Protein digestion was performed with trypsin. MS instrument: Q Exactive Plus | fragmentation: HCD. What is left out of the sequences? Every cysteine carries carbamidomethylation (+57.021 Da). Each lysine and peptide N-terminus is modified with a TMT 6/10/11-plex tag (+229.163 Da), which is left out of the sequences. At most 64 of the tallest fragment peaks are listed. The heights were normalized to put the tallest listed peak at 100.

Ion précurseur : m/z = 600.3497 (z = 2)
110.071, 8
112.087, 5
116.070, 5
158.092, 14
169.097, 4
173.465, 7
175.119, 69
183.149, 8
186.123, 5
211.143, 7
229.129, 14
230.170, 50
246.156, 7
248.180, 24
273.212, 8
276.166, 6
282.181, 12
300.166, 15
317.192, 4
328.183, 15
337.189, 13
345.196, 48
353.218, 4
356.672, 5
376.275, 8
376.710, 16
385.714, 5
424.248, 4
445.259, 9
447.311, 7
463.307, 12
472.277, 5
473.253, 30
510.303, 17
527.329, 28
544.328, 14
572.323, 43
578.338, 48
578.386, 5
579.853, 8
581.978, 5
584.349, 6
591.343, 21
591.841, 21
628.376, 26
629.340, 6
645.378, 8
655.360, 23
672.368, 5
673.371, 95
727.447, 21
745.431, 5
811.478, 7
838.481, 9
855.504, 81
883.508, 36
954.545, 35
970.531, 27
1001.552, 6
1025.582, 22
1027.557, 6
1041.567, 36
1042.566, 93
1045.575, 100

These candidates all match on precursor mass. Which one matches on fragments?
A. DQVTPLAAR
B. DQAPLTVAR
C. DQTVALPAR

Selected: A, DQVTPLAAR.

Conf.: confident
Matched peaks:
  673.371 b4
  855.504 y8
  175.119 y1
  230.170 tag ion
  345.196 b1
  572.323 b3
  883.508 b6
  954.545 b7
  473.253 b2
  527.329 y5
  628.376 y6
  655.360 b4-18
  1025.582 b8
  727.447 y7
  591.841 prec-17^2
  591.343 prec-18^2
  510.303 y5-17
  300.166 y3-17
  229.129 y2-17
  158.092 y1-17
  544.328 a3
  282.181 int. PLA
  445.259 a2
  838.481 y8-17
  183.149 int. PL-28
  645.378 a4
  211.143 int. PL
  246.156 y2
  112.087 imm(R-17)
  317.192 y3
  353.218 int. PLAA